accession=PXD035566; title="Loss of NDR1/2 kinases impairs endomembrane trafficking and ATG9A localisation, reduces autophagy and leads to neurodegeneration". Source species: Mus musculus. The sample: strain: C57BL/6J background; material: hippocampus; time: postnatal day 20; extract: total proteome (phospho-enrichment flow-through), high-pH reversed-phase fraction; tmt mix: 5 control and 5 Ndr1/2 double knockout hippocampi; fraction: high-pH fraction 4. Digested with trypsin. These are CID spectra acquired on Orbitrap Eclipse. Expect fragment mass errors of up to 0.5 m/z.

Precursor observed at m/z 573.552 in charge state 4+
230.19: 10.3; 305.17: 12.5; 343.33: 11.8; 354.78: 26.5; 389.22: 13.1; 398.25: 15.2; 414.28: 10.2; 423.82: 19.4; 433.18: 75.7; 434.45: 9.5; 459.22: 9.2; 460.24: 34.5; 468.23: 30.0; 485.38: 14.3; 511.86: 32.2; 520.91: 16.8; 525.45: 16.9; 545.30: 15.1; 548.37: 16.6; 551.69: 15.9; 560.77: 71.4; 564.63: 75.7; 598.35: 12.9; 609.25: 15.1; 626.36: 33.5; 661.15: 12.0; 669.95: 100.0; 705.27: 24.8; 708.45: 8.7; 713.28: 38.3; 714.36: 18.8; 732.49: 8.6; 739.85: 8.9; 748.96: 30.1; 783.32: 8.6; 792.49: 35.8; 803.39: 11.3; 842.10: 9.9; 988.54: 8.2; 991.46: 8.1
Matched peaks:
y6(2+): 525.45
y7(2+) +A: 560.77
y8(2+) +M: 626.36
y9(2+) +S: 669.95
y10(2+) +A: 705.27
y11(2+) +S: 748.96
y12(2+) +S: 792.49
y13(2+) +V: 842.10
b3 +(+229.16)-HLE: 609.25
b3(2+): 305.17
b4 +V: 708.45
b4(2+): 354.78
b5(2+) +S: 398.25
b8(2+) +SAS: 520.91
b8-H2O(2+): 511.86
Sequence: (+229.16)-HLEVSSASMAEDLC(+57.02)RK(+229.16)
Chance of being right: 99%
Intensity explained: 47%
Backbone bonds with an ion: 8 of 15
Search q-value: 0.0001
Source protein: GRIP1-associated protein 1 (Gripap1, Q8VD04)
Residues: 696-711